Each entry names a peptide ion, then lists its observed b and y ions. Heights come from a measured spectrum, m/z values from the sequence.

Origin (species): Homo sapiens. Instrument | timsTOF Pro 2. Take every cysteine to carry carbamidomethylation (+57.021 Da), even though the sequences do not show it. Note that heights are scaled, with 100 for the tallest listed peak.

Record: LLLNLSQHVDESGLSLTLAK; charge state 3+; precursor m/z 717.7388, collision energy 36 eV
{227.175, 88} b2
{432.282, 61} y4
{454.302, 52} b4
{460.272, 71} b8++
{545.366, 17} y5
{632.398, 91} y6
{654.418, 32} b6
{675.357, 64} b12++
{685.370, 95} y13++
{745.482, 15} y7
{749.399, 92} y14++
{792.915, 76} y15++
{802.503, 18} y8
{849.457, 32} y16++
{889.535, 17} y9
{906.479, 100} y17++
{910.991, 41} b17++
{963.021, 33} y18++
{1019.563, 76} y19++
{1133.605, 15} y11

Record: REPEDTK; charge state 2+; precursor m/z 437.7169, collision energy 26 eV
{248.160, 40} y2
{286.151, 66} b2
{363.187, 21} y3
{383.204, 61} b3
{492.230, 18} y4
{512.246, 92} b4
{589.283, 18} y5
{627.273, 100} b5
{728.321, 60} b6

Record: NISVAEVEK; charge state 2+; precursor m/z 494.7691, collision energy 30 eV
{228.134, 7} b2
{276.155, 12} y2
{315.166, 37} b3
{375.224, 39} y3
{485.272, 8} b5
{504.266, 17} y4
{575.304, 42} y5
{674.372, 20} y6
{761.404, 100} y7
{874.488, 3} y8

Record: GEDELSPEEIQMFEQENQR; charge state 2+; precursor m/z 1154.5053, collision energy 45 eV
{417.220, 81} y3
{431.141, 34} b4
{544.225, 77} b5
{546.263, 36} y4
{631.257, 100} b6
{674.322, 27} y5
{728.310, 39} b7
{803.364, 31} y6
{857.352, 27} b8
{950.433, 30} y7
{986.395, 13} b9
{1081.473, 52} y8
{1099.479, 51} b10
{1209.532, 29} y9
{1227.538, 33} b11